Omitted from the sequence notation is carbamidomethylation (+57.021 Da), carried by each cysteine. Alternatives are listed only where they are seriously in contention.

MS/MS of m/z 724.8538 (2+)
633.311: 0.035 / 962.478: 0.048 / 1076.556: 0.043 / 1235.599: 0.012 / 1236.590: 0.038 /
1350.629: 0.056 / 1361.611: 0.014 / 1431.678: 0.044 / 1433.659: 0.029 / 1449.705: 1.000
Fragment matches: 633.31 y4, 962.48 y6, 1235.60 y8
Candidate: VNCLDK[hydroxyisobutyryl]YWHK
Estimated probability: 0.40
Observed mass: 1447.693 Da

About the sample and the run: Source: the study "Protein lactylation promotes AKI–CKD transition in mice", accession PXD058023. The analysed material came from Mus musculus. Cleavage enzyme: trypsin. Measured on timsTOF Pro. Where isotope peaks gave a fragment's charge, it was converted to its singly charged m/z.